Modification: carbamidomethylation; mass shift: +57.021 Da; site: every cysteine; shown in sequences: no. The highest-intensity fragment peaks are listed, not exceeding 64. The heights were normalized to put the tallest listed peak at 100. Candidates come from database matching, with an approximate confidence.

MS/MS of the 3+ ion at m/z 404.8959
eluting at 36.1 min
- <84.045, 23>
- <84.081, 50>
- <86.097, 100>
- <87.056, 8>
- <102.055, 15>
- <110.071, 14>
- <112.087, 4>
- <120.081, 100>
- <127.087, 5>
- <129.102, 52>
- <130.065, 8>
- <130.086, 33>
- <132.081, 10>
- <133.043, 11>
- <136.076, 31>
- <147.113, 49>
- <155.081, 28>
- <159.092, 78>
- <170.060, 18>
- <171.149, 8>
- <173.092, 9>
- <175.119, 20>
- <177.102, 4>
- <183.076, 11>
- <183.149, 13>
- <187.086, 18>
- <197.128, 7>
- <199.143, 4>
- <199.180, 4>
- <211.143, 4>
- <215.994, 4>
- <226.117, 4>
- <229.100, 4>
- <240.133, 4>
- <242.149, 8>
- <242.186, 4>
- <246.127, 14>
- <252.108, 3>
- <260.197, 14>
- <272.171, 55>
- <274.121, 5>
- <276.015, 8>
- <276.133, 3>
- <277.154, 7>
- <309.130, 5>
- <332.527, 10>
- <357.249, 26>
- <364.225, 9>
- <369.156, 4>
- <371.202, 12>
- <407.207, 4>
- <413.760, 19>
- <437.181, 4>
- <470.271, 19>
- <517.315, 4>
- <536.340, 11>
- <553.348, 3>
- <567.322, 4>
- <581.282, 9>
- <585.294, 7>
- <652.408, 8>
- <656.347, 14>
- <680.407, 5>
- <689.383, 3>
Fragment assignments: imm. E-H2O at 84.045; imm. K-NH3 at 84.081; imm. L/I at 86.097; a1 at 102.055; imm. R-NH3 at 112.087; y1-H2O at 129.102; y1-NH3 at 130.086; y1 at 147.113; imm. W at 159.092; a2 at 173.092; b2-H2O at 183.076; y2-H2O at 242.186; y2 at 260.197; y3 at 357.249; y6++ at 364.225; b3-H2O at 369.156; b6++ at 371.202; y7++ at 413.760; int(VVRD) at 470.271; b5 at 585.294
Putative peptide: EAWVVRDPIK
Certainty: confident
Lower-ranked matches: n/a
PTMs: none | Elemental formula: C56H89N15O15 | Calculated mass: 1211.6663 Da | Source protein: Pyruvate dehydrogenase E1 component subunit alpha (TGGT1_245670, S7V1R5) | Residues whose order the peaks leave open: E1-W3

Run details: This sample is of Toxoplasma gondii GT1 origin. Proteolysis was carried out with trypsin. Spectrometer: Q Exactive Plus.